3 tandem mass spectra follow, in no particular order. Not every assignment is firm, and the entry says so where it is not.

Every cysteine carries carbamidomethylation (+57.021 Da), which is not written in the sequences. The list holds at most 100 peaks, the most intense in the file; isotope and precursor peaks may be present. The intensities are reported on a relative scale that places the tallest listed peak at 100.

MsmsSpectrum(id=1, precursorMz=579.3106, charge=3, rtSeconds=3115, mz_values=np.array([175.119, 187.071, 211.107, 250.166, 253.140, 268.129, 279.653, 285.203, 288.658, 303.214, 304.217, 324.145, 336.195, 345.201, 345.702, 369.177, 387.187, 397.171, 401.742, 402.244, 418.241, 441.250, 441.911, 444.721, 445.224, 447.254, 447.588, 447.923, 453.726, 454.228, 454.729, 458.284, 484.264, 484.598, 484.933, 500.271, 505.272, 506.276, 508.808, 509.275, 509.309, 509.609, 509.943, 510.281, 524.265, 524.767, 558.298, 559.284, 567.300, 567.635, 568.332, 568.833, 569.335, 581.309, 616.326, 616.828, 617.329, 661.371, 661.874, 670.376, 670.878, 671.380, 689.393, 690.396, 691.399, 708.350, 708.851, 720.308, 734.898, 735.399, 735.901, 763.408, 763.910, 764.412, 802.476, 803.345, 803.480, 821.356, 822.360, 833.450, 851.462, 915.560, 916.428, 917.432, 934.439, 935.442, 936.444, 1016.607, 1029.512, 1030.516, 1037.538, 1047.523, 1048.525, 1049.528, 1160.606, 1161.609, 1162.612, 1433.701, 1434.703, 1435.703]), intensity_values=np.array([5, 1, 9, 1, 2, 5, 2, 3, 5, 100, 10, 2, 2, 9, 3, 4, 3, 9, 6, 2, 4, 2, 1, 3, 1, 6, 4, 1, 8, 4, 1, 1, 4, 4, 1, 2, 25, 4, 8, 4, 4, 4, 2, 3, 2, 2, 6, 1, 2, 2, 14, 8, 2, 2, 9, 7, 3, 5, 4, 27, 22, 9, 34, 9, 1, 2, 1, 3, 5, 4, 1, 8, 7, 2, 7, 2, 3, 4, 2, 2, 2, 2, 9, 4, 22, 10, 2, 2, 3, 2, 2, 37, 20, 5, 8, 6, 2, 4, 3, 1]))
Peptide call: RLYEEWGIALDSKR (confidence 35%); or RLYEEWGILADSKR (confidence 30%); or RLYEEWGIALSDKR (confidence 20%)
Two adjacent residues could be the other way round.
Precursor neutral mass: 1734.910 Da
What each peak is for the leading candidate: 303.214 y2, 1047.523 b8, 689.393 y6, 505.272 y4, 934.439 b7, 1048.525 b8 iso1, 935.442 b7 iso1, 304.217 y2 iso1, 916.428 b7-H2O, 616.326 b10++, 345.201 y6++, 690.396 y6 iso1, 802.476 y7, 616.828 b10++ iso1, 401.742 y7++, 175.119 y1, 1049.528 b8 iso2, 917.432 b7-H2O iso1, 506.276 y4 iso1, 1433.701 b12, 387.187 int. ALDS, 1434.703 b12 iso1, 803.480 y7 iso1, 1029.512 b8-H2O, 617.329 b10++ iso2, 345.702 y6++ iso1, 285.203 y2-H2O, 936.444 b7 iso2, 253.140 y4++, 524.265 b8++, 336.195 y6-H2O++, 524.767 b8++ iso1, 708.350 b12-H2O++, 402.244 y7++ iso1, 1030.516 b8-H2O iso1, 1435.703 b12 iso2, 708.851 b12-H2O++ iso1, 691.399 y6 iso2

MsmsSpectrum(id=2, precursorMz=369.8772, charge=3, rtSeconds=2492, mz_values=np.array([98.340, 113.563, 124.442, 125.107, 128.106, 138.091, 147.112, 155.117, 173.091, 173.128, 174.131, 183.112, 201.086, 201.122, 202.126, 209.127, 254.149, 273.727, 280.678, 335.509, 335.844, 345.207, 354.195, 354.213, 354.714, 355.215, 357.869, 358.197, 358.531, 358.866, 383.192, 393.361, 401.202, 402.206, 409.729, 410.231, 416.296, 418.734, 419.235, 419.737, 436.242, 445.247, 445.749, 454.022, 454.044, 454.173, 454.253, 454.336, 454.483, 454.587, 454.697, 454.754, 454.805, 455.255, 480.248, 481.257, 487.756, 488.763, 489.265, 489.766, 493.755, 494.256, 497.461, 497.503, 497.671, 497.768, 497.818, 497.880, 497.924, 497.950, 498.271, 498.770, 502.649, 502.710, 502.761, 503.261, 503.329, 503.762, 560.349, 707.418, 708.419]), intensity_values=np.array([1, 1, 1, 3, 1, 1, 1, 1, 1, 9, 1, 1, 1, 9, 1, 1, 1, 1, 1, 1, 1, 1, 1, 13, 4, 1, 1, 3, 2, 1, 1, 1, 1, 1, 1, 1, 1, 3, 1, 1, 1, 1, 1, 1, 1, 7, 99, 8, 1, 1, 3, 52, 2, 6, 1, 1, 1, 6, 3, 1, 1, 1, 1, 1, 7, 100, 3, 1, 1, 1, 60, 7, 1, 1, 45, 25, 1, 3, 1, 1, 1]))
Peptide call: LSAEFGSLRK (confidence 90%)
Calculated mass: 1106.6084 Da; Share of listed intensity explained: 51%; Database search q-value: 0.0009; Precursor neutral mass: 1106.610 Da
What each peak is: 497.768 y9++, 454.253 y8++, 354.213 y6++, 173.128 a2, 201.122 b2, 488.763 y9-H2O++, 354.714 y6++ iso1, 418.734 y7++, 489.265 y9-H2O++ iso1, 445.247 y8-H2O++, 419.235 y7++ iso1, 409.729 y7-H2O++, 401.202 b4, 202.126 b2 iso1, 503.329 y4, 445.749 y8-H2O++ iso1, 560.349 y5, 254.149 b3-H2O, 707.418 y6, 174.131 a2 iso1, 410.231 y7-H2O++ iso1, 345.207 y6-H2O++, 489.766 y9-H2O++ iso2, 183.112 b2-H2O, 201.086 int. AE, 708.419 y6 iso1, 280.678 y5++, 355.215 y6++ iso2, 383.192 b4-H2O, 416.296 y3, 173.091 int. AE-CO, 419.737 y7++ iso2, 147.112 y1, 402.206 b4 iso1

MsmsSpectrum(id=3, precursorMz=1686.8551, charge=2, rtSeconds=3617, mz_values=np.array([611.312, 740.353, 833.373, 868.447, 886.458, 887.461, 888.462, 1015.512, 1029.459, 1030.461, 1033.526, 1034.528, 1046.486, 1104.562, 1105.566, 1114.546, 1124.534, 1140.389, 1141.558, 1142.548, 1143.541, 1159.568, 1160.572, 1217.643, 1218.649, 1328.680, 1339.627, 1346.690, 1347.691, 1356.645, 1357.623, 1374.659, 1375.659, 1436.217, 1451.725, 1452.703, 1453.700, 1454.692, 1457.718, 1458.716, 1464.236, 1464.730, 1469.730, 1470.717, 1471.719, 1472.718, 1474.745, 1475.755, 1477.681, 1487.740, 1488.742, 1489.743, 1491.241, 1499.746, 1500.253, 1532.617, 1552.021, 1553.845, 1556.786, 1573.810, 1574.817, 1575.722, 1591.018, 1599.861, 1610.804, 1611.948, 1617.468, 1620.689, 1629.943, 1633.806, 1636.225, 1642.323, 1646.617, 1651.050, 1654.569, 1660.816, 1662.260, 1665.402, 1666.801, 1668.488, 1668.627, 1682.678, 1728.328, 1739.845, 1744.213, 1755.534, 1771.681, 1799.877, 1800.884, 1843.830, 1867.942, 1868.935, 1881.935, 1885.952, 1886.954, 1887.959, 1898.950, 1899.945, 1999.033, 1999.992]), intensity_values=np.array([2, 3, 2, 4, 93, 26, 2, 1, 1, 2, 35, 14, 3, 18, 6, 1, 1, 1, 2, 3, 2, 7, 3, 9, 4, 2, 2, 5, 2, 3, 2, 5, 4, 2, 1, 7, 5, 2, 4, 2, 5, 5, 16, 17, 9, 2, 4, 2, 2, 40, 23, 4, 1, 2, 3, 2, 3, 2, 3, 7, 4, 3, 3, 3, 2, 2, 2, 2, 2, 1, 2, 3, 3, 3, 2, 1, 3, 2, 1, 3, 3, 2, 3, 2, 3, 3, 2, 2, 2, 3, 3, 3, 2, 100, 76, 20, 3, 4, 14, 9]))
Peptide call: NFLAGSQDNVISQIPSQVQELAFPGSAQAVEK (confidence 99%)
Calculated mass: 3371.6997 Da; Share of listed intensity explained: 85%; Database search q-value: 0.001; Precursor neutral mass: 3371.696 Da
What each peak is: 1885.952 y18, 886.458 y9, 1886.954 y18 iso1, 1487.740 b14, 1033.526 y10, 887.461 y9 iso1, 1488.742 b14 iso1, 1887.959 y18 iso2, 1104.562 y11, 1470.717 b14-NH3, 1469.730 b14-H2O, 1999.033 y19, 1034.528 y10 iso1, 1217.643 y12, 1471.719 b14-NH3 iso1, 1573.810 y15, 1159.568 b11, 1105.566 y11 iso1, 1374.659 b13, 1464.730 y28++ iso1, 1346.690 y13, 1464.236 y28++, 868.447 y9-H2O, 1574.817 y15 iso1, 1474.745 y14, 1457.718 y14-NH3, 1489.743 b14 iso2, 1899.945 b18 iso1, 1218.649 y12 iso1, 1375.659 b13 iso1, 1356.645 b13-H2O, 1867.942 y18-H2O, 1046.486 b10, 1898.950 b18, 1160.572 b11 iso1, 1500.253 y29++ iso1, 1142.548 b11-NH3, 1868.935 y18-H2O iso1, 1458.716 y14-NH3 iso1, 1141.558 b11-H2O, 1347.691 y13 iso1, 1799.877 b17, 1800.884 b17 iso1, 1357.623 b13-NH3, 1475.755 y14 iso1, 1499.746 y29++, 888.462 y9 iso2, 1472.718 b14-NH3 iso2, 1881.935 b18-NH3, 833.373 b8, 1030.461 b10-NH3 iso1, 1328.680 y13-H2O, 1029.459 b10-NH3, 1015.512 y10-H2O, 1491.241 y29-NH3++

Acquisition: Proteolysis: trypsin. The mass spectrometer used was LTQ Orbitrap, with CID as the fragmentation method.